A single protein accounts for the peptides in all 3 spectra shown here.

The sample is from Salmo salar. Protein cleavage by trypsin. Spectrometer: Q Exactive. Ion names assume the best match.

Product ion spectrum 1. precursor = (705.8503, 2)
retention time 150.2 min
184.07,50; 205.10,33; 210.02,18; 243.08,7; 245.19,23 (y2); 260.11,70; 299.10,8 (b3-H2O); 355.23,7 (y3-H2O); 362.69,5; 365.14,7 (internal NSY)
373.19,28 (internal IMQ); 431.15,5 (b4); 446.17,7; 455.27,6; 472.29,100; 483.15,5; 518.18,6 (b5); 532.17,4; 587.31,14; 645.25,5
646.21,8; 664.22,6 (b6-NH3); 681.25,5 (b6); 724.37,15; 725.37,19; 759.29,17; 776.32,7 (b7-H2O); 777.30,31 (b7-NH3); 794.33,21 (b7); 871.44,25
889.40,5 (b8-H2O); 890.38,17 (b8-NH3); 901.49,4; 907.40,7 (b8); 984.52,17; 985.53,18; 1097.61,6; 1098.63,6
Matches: {"DSNNSYLIMQIL": "99%"}

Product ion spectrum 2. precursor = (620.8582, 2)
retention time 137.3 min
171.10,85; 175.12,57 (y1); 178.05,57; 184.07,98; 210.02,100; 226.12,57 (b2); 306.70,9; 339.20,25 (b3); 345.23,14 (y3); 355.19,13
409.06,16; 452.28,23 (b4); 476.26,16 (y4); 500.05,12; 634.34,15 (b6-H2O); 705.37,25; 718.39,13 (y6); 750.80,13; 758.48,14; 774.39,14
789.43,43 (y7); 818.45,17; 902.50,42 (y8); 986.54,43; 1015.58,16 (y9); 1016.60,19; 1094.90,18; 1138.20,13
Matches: {"PQLIAEIMGLR": "99%"}

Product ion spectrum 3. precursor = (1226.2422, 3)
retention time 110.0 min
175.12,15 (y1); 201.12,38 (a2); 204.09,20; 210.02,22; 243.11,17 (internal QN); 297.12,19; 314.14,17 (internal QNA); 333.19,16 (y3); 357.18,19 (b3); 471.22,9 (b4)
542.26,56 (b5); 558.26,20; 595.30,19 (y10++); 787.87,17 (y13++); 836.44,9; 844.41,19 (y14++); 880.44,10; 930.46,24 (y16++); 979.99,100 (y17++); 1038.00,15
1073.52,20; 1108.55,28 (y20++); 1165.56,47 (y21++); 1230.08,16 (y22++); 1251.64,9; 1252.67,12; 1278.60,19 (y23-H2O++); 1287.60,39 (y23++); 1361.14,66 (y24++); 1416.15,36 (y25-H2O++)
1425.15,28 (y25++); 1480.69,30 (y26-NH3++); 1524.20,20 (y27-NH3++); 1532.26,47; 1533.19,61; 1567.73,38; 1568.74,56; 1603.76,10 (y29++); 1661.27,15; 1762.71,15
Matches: {"DIQNAASQQFN[Deamidated]ENAADVTALQEQLEAREEESAR": "85%", "DIQNAASQQFNENAADVTALQEQLEAREEESAR with an M+1 precursor": "10%"}

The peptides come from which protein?
Leucine-rich repeat-containing protein DDB_G0290503 isoform X1 (LOC106569441, A0ABM3CUI0).